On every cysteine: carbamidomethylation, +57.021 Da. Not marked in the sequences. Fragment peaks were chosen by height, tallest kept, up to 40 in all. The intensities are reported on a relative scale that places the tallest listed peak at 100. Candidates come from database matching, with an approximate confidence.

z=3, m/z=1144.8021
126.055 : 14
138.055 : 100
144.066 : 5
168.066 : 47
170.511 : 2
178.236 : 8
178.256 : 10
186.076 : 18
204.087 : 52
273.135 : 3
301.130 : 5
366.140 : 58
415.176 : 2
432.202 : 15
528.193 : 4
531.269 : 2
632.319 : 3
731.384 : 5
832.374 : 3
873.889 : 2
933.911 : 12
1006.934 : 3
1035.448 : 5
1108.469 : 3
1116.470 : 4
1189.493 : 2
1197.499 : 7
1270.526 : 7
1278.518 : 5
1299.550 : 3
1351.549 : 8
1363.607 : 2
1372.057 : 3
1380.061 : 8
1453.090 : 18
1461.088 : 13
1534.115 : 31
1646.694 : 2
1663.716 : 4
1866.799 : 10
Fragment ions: ox HexNAc fragment (138.055), ox HexNAc fragment (144.066), ox HexNAc-2H2O (168.066), ox HexNAc-H2O (186.076), ox HexNAc (204.087), a2 (273.135), b2 (301.130), ox HexHexNAc (366.140), y3-NH3 (415.176), y3 (432.202), ox Hex2HexNAc (528.193), y4 (531.269), y5 (632.319), y6 (731.384), Y0^2 (832.374), Y1^2 (933.911), Y1+Fuc^2 (1006.934), Y2^2 (1035.448), b10-NH3 (1116.470), Y4^2 (1197.499), Y5^2 (1278.518), y12 (1363.607)
Sequence: HYTN(+1768.64)SSQDVTVPCR
Reliability: 0.90
Modifications: an N-glycan of composition HexNAc4Hex5Fuc1 on N4
Theoretical neutral mass: 3431.3815 Da
Precursor error: +0.9 ppm
Matched intensity: 71%
Backbone bonds with an ion: 5 of 13
Observed mass: 3431.384 Da
Order not fixed by the main ion series: H1-Y2, T3-D8, P12-R14

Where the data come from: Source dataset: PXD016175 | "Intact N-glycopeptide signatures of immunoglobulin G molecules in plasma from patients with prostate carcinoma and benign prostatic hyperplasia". The sample was prepared from Homo sapiens. Sample details: material: blood plasma, purified IgG; clinical group: benign prostatic hyperplasia; extract: HILIC N-glycopeptide enrichment. The protease here was trypsin. Run on Orbitrap Fusion Lumos, fragmented with HCD.